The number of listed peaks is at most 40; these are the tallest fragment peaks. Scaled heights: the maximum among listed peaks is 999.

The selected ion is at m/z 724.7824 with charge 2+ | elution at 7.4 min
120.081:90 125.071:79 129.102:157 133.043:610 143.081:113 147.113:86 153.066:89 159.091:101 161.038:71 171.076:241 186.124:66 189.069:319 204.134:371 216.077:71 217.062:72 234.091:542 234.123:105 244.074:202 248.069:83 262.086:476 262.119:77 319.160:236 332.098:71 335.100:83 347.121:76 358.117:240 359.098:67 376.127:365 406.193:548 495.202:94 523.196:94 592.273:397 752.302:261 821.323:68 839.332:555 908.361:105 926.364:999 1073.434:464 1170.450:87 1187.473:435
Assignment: C[Carbamidomethyl]TNFSSC[Carbamidomethyl]WSDGK
Est. probability: 99%
Other possibilities: none
Error: +0.4 ppm | Intensity explained: 87% | Bonds covered: 10 of 11 | Neutral mass: 1447.550 Da | Order not shown by the fragments: C1-T2
Identified fragments: 147.113 -> y1 | 204.134 -> y2 | 319.160 -> y3 | 406.193 -> y4 | 592.273 -> y5 | 752.302 -> y6 | 839.332 -> y7 | 926.364 -> y8 | 1073.434 -> y9 | 1187.473 -> y10 | 262.086 -> b2 | 376.127 -> b3 | 523.196 -> b4 | 129.102 -> y1-H2O | 186.124 -> y2-H2O | 821.323 -> y7-H2O | 908.361 -> y8-H2O | 1170.450 -> y10-NH3 | 244.074 -> b2-H2O | 358.117 -> b3-H2O | 359.098 -> b3-NH3 | 133.043 -> a1 | 234.091 -> a2 | 495.202 -> a4 | 234.123 -> int(NF-CO) | 248.069 -> int(SC[Carbamidomethyl]) | 262.119 -> int(NF) | 335.100 -> int(SSC[Carbamidomethyl]) | 120.081 -> immonium F | 159.091 -> immonium W

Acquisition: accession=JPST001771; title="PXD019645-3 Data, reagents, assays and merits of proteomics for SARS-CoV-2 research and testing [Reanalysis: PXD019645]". Sample conditions: material: cells. For digestion, trypsin was used. The instrument used was Orbitrap Fusion Lumos.